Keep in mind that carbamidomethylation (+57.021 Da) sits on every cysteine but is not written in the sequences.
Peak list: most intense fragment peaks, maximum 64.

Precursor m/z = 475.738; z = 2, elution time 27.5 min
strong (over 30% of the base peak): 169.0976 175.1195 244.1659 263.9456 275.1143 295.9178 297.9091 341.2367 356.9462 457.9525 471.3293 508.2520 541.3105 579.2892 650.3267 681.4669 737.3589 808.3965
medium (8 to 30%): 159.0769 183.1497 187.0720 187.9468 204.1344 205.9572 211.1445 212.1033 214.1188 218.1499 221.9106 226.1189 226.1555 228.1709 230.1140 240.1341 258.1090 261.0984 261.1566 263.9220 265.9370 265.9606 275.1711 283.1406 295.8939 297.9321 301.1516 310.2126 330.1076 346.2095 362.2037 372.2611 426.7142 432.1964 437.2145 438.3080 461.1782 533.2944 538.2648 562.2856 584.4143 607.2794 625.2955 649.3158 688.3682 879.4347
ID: AAASAAAFDR
Est. probability: 99%
PTMs: none
Chemical formula: C40H63N13O14
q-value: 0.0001
Protein's organism: Chlamydomonas reinhardtii
Order not shown by the fragments: F8-D9
Fragment annotation:
- y1, 175.12
- int(AAS-H2O), 212.10
- b3, 214.12
- int(AAS), 230.11
- b4-H2O, 283.14
- b4, 301.15
- y3, 437.21
- y4, 508.25
- y5, 579.29
- y6, 650.33
- y7, 737.36
- y8, 808.40
- y9, 879.43
Apparently also in the isolation window: APATAGSSTPIVKPK/3 at m/z 475.61, with b2 169.10, b3 240.13, y2 244.17, y3 372.26, y4 471.33, y5 584.41, y6 681.47

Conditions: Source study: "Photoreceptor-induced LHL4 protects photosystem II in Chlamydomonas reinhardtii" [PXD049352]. Organism(s): Chlamydomonas reinhardtii. The sample was digested using trypsin. The peptides were measured on Orbitrap Exploris 480.